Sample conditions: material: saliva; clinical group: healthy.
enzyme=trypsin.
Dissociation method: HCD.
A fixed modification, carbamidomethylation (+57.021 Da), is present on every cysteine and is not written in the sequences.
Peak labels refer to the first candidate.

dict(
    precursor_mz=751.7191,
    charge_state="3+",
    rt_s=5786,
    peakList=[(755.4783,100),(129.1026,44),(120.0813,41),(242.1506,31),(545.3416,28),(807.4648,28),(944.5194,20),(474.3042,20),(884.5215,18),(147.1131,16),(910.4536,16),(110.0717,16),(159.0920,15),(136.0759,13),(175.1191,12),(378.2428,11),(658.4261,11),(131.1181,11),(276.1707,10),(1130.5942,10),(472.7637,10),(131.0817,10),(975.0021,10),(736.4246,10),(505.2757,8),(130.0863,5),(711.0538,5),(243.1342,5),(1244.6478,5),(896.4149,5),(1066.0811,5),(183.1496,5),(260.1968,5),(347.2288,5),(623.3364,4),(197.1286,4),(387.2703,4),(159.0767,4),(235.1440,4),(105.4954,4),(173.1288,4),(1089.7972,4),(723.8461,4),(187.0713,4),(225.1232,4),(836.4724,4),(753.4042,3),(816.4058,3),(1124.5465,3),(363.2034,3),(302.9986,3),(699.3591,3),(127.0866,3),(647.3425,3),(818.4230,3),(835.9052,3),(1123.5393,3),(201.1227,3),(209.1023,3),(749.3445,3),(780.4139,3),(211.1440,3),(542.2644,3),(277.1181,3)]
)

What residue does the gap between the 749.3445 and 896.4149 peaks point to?
The difference is 147.0704, which corresponds to phenylalanine (F), residue mass 147.0684.

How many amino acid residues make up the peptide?
19 amino acid residues.

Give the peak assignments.
129.10: y1-H2O+ | 120.08: immonium F | 807.46: y7+ | 944.52: y8+ | 147.11: y1+ | 910.45: y15++ | 110.07: immonium H | 159.09: immonium W | 1130.59: y9+ | 472.76: y8++ | 131.08: a2+ | 736.42: y6+ | 505.28: b5+ | 130.09: y1-NH3+ | 1244.65: y10+ | 896.41: b8+ | 260.20: y2+ | 347.23: y3+ | 623.34: y5+ | 159.08: b2+ | 723.85: b12++ | 1124.55: b10+ isotope | 1123.54: b10+ | 749.34: b7+

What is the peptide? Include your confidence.
SAFKADEFLNWHALFESIK
Confidence in the match: 99%

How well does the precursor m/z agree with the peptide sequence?
The calculated m/z equals 751.7161; accordingly, the error equals +3.9 ppm.